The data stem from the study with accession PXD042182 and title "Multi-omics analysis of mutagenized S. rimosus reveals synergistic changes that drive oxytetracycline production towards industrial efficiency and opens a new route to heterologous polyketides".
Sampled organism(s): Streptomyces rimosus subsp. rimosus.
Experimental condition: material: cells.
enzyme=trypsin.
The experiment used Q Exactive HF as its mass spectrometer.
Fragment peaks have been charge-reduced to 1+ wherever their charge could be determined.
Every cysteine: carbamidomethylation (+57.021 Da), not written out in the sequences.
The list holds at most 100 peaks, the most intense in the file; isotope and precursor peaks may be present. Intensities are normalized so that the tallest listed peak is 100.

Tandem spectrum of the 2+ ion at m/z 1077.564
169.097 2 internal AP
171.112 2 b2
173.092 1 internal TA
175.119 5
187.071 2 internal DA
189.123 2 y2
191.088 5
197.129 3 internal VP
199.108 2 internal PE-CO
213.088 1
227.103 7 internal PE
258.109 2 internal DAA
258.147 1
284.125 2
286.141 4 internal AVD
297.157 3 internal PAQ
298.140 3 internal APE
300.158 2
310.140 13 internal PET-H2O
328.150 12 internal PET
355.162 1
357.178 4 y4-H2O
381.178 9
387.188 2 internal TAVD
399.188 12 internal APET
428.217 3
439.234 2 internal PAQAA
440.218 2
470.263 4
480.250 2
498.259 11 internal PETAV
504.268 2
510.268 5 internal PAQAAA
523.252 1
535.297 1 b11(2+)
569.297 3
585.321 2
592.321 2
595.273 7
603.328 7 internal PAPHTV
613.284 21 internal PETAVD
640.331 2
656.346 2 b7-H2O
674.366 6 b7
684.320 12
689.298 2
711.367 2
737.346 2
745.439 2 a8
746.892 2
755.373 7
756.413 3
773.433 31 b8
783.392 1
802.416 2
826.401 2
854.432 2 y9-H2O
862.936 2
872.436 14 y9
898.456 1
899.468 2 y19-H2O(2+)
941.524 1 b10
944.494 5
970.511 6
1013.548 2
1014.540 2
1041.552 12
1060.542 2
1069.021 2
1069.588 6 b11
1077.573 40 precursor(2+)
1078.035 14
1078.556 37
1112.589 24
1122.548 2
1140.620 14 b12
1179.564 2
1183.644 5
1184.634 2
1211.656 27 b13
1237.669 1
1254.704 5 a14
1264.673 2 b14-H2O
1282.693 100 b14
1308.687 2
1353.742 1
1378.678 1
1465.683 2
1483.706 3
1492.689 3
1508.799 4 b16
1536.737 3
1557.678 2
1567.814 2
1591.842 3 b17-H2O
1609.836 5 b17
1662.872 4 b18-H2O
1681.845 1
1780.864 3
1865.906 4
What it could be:
1. VAPAPHTVPAQAAAPETAVDAAV (very strong, 99%)
Modified residues: none; Molecular formula: C95H152N26O31; Monoisotopic mass: 2153.1117 Da; Intensity explained: 62%; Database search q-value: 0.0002; Source protein: Uncharacterized protein (SRIMR7_11470, A0ABY3YY54); Protein positions: 55-77; Protein's organism: Streptomyces rimosus; Measured neutral mass: 2153.113 Da; Residues the ladder does not order: V1-A2, P3-T7, P9-A10, P15-E16, A18-A21, A22-V23